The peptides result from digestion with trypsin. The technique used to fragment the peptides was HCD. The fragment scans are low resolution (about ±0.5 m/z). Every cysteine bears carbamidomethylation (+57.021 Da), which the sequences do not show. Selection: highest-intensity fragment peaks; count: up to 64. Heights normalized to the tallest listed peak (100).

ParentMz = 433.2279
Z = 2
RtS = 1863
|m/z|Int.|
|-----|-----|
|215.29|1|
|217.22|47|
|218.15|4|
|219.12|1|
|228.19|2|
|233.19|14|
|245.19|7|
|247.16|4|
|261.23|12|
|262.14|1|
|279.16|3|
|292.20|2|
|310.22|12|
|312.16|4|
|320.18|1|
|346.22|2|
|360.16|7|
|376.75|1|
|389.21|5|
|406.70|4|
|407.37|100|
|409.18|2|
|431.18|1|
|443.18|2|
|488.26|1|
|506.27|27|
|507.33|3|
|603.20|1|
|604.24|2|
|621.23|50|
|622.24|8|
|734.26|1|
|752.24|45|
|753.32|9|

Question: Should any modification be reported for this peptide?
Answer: No modification to report.

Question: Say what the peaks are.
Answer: 310.22 = y(2) +YK | 407.37 = y(3) +P | 506.27 = y(4) +V | 621.23 = y(5) +D | 752.24 = y(6) +M | 245.19 = b(2) +LM | 360.16 = b(3) +D | 389.21 = y(3)-H2O | 217.22 = a(2) | 507.33 = y(4) isotope | 622.24 = y(5) isotope | 753.32 = y(6) isotope

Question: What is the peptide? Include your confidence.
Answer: LMDVPYK (confidence 0.99)

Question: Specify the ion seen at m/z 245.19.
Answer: The ion b(2) accounts for m/z 245.19: the first 2 residues (LM), charge 1+.

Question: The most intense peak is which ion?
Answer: m/z: 407.37 | Ion: y(3) | Description: the last 3 residues (PYK), charge 1+

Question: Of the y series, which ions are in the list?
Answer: y2, y3, y4, y5 and y6.

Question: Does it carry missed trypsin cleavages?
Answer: None were missed.